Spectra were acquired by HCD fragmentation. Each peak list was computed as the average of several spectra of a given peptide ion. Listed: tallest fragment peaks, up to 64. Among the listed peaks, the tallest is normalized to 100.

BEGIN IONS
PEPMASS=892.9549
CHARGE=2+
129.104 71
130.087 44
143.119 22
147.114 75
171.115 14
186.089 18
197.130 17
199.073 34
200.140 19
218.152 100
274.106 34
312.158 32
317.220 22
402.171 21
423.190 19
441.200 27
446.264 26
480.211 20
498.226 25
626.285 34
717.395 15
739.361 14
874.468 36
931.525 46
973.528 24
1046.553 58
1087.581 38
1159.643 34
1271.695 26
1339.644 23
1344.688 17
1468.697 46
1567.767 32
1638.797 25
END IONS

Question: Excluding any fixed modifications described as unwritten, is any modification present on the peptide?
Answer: Yes. On the peptide: cyclisation to pyroglutamate on E1.

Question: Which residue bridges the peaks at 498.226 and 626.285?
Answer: They sit 128.059 apart, and that matches glutamine (Q) (residue mass 128.059).

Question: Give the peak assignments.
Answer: 147.11: y1, 218.15: y2, 317.22: y3, 446.26: y4, 717.40: y6, 931.53: y8, 1046.55: y9, 1159.64: y10, 312.16: b3, 441.20: b4, 498.23: b5, 626.29: b6, 739.36: b7, 1339.64: b12, 1468.70: b13, 1567.77: b14, 1638.80: b15, 129.10: y1-H2O, 130.09: y1-NH3, 200.14: y2-H2O, 423.19: b4-H2O, 480.21: b5-H2O, 197.13: a2, 143.12: int. VA-CO, 171.12: int. VA, 186.09: int. GQ, 274.11: int. SEG, 402.17: int. SEGQ

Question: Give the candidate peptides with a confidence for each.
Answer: {"E[Glu->pyro-Glu]LSEGQIDTLRDEVAK": "confident, 99%"}

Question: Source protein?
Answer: Small ribosomal subunit protein uS13 (rpsM, P0A7S9), residues 47 to 62.

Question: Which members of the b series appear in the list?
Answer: b3, b4, b5, b6, b7, b12, b13, b14 and b15.

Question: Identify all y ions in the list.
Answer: y1, y2, y3, y4, y6, y8, y9 and y10.